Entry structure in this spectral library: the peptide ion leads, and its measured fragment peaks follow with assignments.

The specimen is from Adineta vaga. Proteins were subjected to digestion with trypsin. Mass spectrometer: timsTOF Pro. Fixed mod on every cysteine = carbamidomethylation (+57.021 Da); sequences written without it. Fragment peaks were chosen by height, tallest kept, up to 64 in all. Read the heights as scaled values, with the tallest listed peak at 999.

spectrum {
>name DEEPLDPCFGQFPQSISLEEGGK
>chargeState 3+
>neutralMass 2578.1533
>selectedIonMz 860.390
mass_to_charge: 326.171 | i: 258 | ann: internal-PLD
mass_to_charge: 374.116 | i: 149 | ann: b3
mass_to_charge: 390.197 | i: 77 | ann: y4
mass_to_charge: 437.203 | i: 62
mass_to_charge: 455.213 | i: 99 | ann: internal-EPLD
mass_to_charge: 471.170 | i: 51 | ann: b4
mass_to_charge: 473.243 | i: 65
mass_to_charge: 547.254 | i: 159
mass_to_charge: 556.257 | i: 52 | ann: a5
mass_to_charge: 564.784 | i: 67
mass_to_charge: 572.797 | i: 999 | ann: y11²⁺
mass_to_charge: 584.254 | i: 149 | ann: b5
mass_to_charge: 590.241 | i: 120 | ann: internal-PCFGQ
mass_to_charge: 590.268 | i: 70
mass_to_charge: 601.302 | i: 58
mass_to_charge: 603.795 | i: 164
mass_to_charge: 632.332 | i: 61 | ann: y6
mass_to_charge: 633.775 | i: 97
mass_to_charge: 646.330 | i: 370 | ann: y12²⁺
mass_to_charge: 658.328 | i: 174
mass_to_charge: 660.340 | i: 59
mass_to_charge: 682.276 | i: 71
mass_to_charge: 690.326 | i: 68
mass_to_charge: 699.285 | i: 781 | ann: b6
mass_to_charge: 701.298 | i: 60
mass_to_charge: 703.848 | i: 52
mass_to_charge: 705.272 | i: 70
mass_to_charge: 709.316 | i: 64
mass_to_charge: 719.360 | i: 503 | ann: y7
mass_to_charge: 730.016 | i: 54
mass_to_charge: 735.851 | i: 68
mass_to_charge: 737.305 | i: 210 | ann: internal-PCFGQF
mass_to_charge: 738.870 | i: 57 | ann: y14²⁺
mass_to_charge: 739.870 | i: 65
mass_to_charge: 759.377 | i: 147
mass_to_charge: 765.329 | i: 105
mass_to_charge: 787.884 | i: 55
mass_to_charge: 806.411 | i: 54
mass_to_charge: 832.444 | i: 121 | ann: y8
mass_to_charge: 848.424 | i: 78
mass_to_charge: 852.334 | i: 95
mass_to_charge: 858.442 | i: 97
mass_to_charge: 865.354 | i: 63
mass_to_charge: 919.469 | i: 395 | ann: y9
mass_to_charge: 932.438 | i: 93 | ann: y17-NH3²⁺
mass_to_charge: 932.927 | i: 91
mass_to_charge: 940.944 | i: 646 | ann: y17²⁺
mass_to_charge: 956.363 | i: 84 | ann: b8
mass_to_charge: 962.464 | i: 140
mass_to_charge: 993.437 | i: 240
mass_to_charge: 998.453 | i: 160 | ann: y18²⁺
mass_to_charge: 1047.529 | i: 68 | ann: y10
mass_to_charge: 1062.475 | i: 130
mass_to_charge: 1093.500 | i: 105
mass_to_charge: 1103.432 | i: 156 | ann: b9
mass_to_charge: 1103.524 | i: 324 | ann: y20²⁺
mass_to_charge: 1125.514 | i: 54
mass_to_charge: 1144.585 | i: 493 | ann: y11
mass_to_charge: 1206.588 | i: 82
mass_to_charge: 1266.541 | i: 64
mass_to_charge: 1267.549 | i: 71
mass_to_charge: 1288.514 | i: 78 | ann: b11
mass_to_charge: 1379.635 | i: 67
mass_to_charge: 1435.570 | i: 58 | ann: b12
}
Confidence in the match: high

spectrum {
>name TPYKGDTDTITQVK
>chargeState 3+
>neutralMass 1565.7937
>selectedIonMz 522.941
mass_to_charge: 230.116 | i: 187 | ann: internal-TQ
mass_to_charge: 246.180 | i: 125 | ann: y2
mass_to_charge: 292.165 | i: 116 | ann: internal-YK
mass_to_charge: 313.114 | i: 60
mass_to_charge: 329.182 | i: 103 | ann: internal-TQV
mass_to_charge: 343.196 | i: 108 | ann: internal-ITQ
mass_to_charge: 345.204 | i: 60
mass_to_charge: 358.618 | i: 64
mass_to_charge: 368.647 | i: 59
mass_to_charge: 373.186 | i: 69
mass_to_charge: 374.241 | i: 171 | ann: y3
mass_to_charge: 417.275 | i: 61
mass_to_charge: 426.204 | i: 88
mass_to_charge: 432.634 | i: 61
mass_to_charge: 439.701 | i: 346 | ann: b8²⁺
mass_to_charge: 444.173 | i: 68
mass_to_charge: 448.251 | i: 81
mass_to_charge: 458.264 | i: 93 | ann: y4-NH3
mass_to_charge: 475.290 | i: 999 | ann: y4
mass_to_charge: 478.263 | i: 64
mass_to_charge: 481.214 | i: 157 | ann: b9-H2O²⁺
mass_to_charge: 483.255 | i: 127
mass_to_charge: 489.590 | i: 91
mass_to_charge: 490.224 | i: 86 | ann: b9²⁺
mass_to_charge: 492.184 | i: 148
mass_to_charge: 492.267 | i: 62
mass_to_charge: 493.204 | i: 65
mass_to_charge: 498.111 | i: 89
mass_to_charge: 499.205 | i: 77
mass_to_charge: 515.218 | i: 73
mass_to_charge: 517.228 | i: 195
mass_to_charge: 537.759 | i: 108 | ann: b10-H2O²⁺
mass_to_charge: 539.248 | i: 63
mass_to_charge: 543.313 | i: 140
mass_to_charge: 561.267 | i: 157 | ann: internal-PYKGD
mass_to_charge: 561.336 | i: 65
mass_to_charge: 565.260 | i: 99
mass_to_charge: 588.372 | i: 729 | ann: y5
mass_to_charge: 594.325 | i: 65
mass_to_charge: 594.818 | i: 169
mass_to_charge: 603.322 | i: 226 | ann: y11²⁺
mass_to_charge: 612.146 | i: 91
mass_to_charge: 613.135 | i: 292
mass_to_charge: 618.262 | i: 65
mass_to_charge: 644.305 | i: 80 | ann: b6-H2O
mass_to_charge: 660.323 | i: 70
mass_to_charge: 662.313 | i: 206 | ann: b6
mass_to_charge: 680.291 | i: 227
mass_to_charge: 684.856 | i: 128 | ann: y12²⁺
mass_to_charge: 689.420 | i: 655 | ann: y6
mass_to_charge: 733.381 | i: 310 | ann: y13²⁺
mass_to_charge: 777.339 | i: 108
mass_to_charge: 778.346 | i: 116
mass_to_charge: 804.446 | i: 172 | ann: y7
mass_to_charge: 850.397 | i: 65 | ann: a8
mass_to_charge: 856.251 | i: 63
mass_to_charge: 857.306 | i: 65
mass_to_charge: 860.370 | i: 101 | ann: b8-H2O
mass_to_charge: 878.389 | i: 463 | ann: b8
mass_to_charge: 887.489 | i: 91 | ann: y8-H2O
mass_to_charge: 961.433 | i: 93 | ann: b9-H2O
mass_to_charge: 962.424 | i: 67
mass_to_charge: 979.436 | i: 156 | ann: b9
mass_to_charge: 1078.556 | i: 73
}
Confidence in the match: high

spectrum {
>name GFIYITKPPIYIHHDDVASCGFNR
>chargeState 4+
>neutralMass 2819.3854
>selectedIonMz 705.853
mass_to_charge: 230.150 | i: 81 | ann: internal-TK
mass_to_charge: 233.167 | i: 126
mass_to_charge: 249.161 | i: 99 | ann: internal-IY-CO
mass_to_charge: 277.153 | i: 100 | ann: internal-IY
mass_to_charge: 303.116 | i: 63
mass_to_charge: 318.185 | i: 135 | ann: b3
mass_to_charge: 319.186 | i: 136
mass_to_charge: 346.175 | i: 66
mass_to_charge: 370.666 | i: 87 | ann: y6²⁺
mass_to_charge: 436.228 | i: 147 | ann: y3
mass_to_charge: 447.031 | i: 64
mass_to_charge: 453.250 | i: 78
mass_to_charge: 493.254 | i: 381 | ann: y4
mass_to_charge: 506.300 | i: 69 | ann: internal-YITK
mass_to_charge: 507.306 | i: 83
mass_to_charge: 509.901 | i: 77 | ann: y13³⁺
mass_to_charge: 568.781 | i: 62
mass_to_charge: 603.348 | i: 62
mass_to_charge: 637.661 | i: 62 | ann: b16³⁺
mass_to_charge: 639.274 | i: 185 | ann: y11²⁺
mass_to_charge: 653.282 | i: 321 | ann: y5
mass_to_charge: 666.651 | i: 406 | ann: y17³⁺
mass_to_charge: 673.001 | i: 74
mass_to_charge: 683.382 | i: 76
mass_to_charge: 684.252 | i: 64
mass_to_charge: 700.407 | i: 107
mass_to_charge: 700.666 | i: 61
mass_to_charge: 707.825 | i: 75
mass_to_charge: 709.693 | i: 126
mass_to_charge: 710.005 | i: 65
mass_to_charge: 715.874 | i: 74
mass_to_charge: 740.316 | i: 372 | ann: y6
mass_to_charge: 743.363 | i: 75
mass_to_charge: 765.405 | i: 69
mass_to_charge: 771.392 | i: 87
mass_to_charge: 780.731 | i: 84 | ann: y20³⁺
mass_to_charge: 781.057 | i: 227
mass_to_charge: 797.410 | i: 71
mass_to_charge: 811.349 | i: 150 | ann: y7
mass_to_charge: 814.426 | i: 64
mass_to_charge: 827.919 | i: 78
mass_to_charge: 835.080 | i: 442 | ann: y21³⁺
mass_to_charge: 835.413 | i: 773 | ann: y21³⁺+i
mass_to_charge: 845.876 | i: 138 | ann: y14²⁺
mass_to_charge: 872.781 | i: 65 | ann: y22³⁺
mass_to_charge: 873.439 | i: 258
mass_to_charge: 874.109 | i: 107
mass_to_charge: 882.465 | i: 69
mass_to_charge: 883.453 | i: 70
mass_to_charge: 915.942 | i: 67
mass_to_charge: 929.952 | i: 109
mass_to_charge: 950.924 | i: 98 | ann: y16²⁺
mass_to_charge: 952.434 | i: 123
mass_to_charge: 973.483 | i: 62
mass_to_charge: 990.968 | i: 128 | ann: y17-NH3²⁺
mass_to_charge: 992.038 | i: 84
mass_to_charge: 999.468 | i: 999 | ann: y17²⁺
mass_to_charge: 1005.530 | i: 116 | ann: b17²⁺
mass_to_charge: 1023.588 | i: 70
mass_to_charge: 1064.025 | i: 73
mass_to_charge: 1088.526 | i: 80
mass_to_charge: 1114.048 | i: 95 | ann: y19²⁺
mass_to_charge: 1140.475 | i: 80 | ann: y10
mass_to_charge: 1277.538 | i: 75 | ann: y11
}
Confidence in the match: high

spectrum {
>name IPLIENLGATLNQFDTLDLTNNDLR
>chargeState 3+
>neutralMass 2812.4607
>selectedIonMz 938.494
mass_to_charge: 288.203 | i: 68 | ann: y2
mass_to_charge: 409.316 | i: 57
mass_to_charge: 457.239 | i: 101 | ann: internal-TLNQ
mass_to_charge: 502.794 | i: 78
mass_to_charge: 505.215 | i: 80
mass_to_charge: 517.270 | i: 64 | ann: y4
mass_to_charge: 592.265 | i: 53
mass_to_charge: 625.367 | i: 62
mass_to_charge: 625.868 | i: 106
mass_to_charge: 631.294 | i: 63
mass_to_charge: 631.314 | i: 541 | ann: y5
mass_to_charge: 633.871 | i: 68
mass_to_charge: 663.381 | i: 64
mass_to_charge: 684.296 | i: 56
mass_to_charge: 689.392 | i: 360
mass_to_charge: 715.335 | i: 66 | ann: y6-NH3
mass_to_charge: 719.342 | i: 159
mass_to_charge: 720.325 | i: 73
mass_to_charge: 732.366 | i: 657 | ann: y6
mass_to_charge: 762.918 | i: 159
mass_to_charge: 763.425 | i: 259
mass_to_charge: 765.488 | i: 117 | ann: a7
mass_to_charge: 782.883 | i: 77 | ann: y13²⁺
mass_to_charge: 793.484 | i: 310 | ann: b7
mass_to_charge: 794.930 | i: 59
mass_to_charge: 811.929 | i: 92
mass_to_charge: 828.420 | i: 57 | ann: y7-NH3
mass_to_charge: 831.886 | i: 77
mass_to_charge: 833.484 | i: 62 | ann: b8-NH3
mass_to_charge: 839.903 | i: 61 | ann: y14²⁺
mass_to_charge: 845.447 | i: 415 | ann: y7
mass_to_charge: 850.507 | i: 67 | ann: b8
mass_to_charge: 851.504 | i: 93
mass_to_charge: 853.451 | i: 55
mass_to_charge: 853.945 | i: 146
mass_to_charge: 861.955 | i: 169
mass_to_charge: 862.469 | i: 85
mass_to_charge: 870.958 | i: 270
mass_to_charge: 871.470 | i: 230
mass_to_charge: 915.813 | i: 106
mass_to_charge: 918.499 | i: 289
mass_to_charge: 921.535 | i: 275 | ann: b9
mass_to_charge: 921.557 | i: 68
mass_to_charge: 927.152 | i: 70
mass_to_charge: 932.824 | i: 192 | ann: precursor-NH3³⁺
mass_to_charge: 933.175 | i: 90
mass_to_charge: 940.153 | i: 54
mass_to_charge: 943.444 | i: 97 | ann: y8-NH3
mass_to_charge: 944.471 | i: 59
mass_to_charge: 946.965 | i: 73 | ann: y16²⁺
mass_to_charge: 960.428 | i: 62
mass_to_charge: 960.476 | i: 999 | ann: y8
mass_to_charge: 1005.551 | i: 52 | ann: b10-NH3
mass_to_charge: 1005.584 | i: 59
mass_to_charge: 1022.588 | i: 153 | ann: b10
mass_to_charge: 1024.598 | i: 85
mass_to_charge: 1073.558 | i: 185 | ann: y9
mass_to_charge: 1075.568 | i: 120
mass_to_charge: 1117.661 | i: 57 | ann: b11-H2O
mass_to_charge: 1135.672 | i: 114 | ann: b11
mass_to_charge: 1136.675 | i: 146 | ann: b11+i
mass_to_charge: 1174.608 | i: 90 | ann: y10
mass_to_charge: 1272.601 | i: 54 | ann: y11-NH3
mass_to_charge: 1289.632 | i: 298 | ann: y11
}
Confidence in the match: high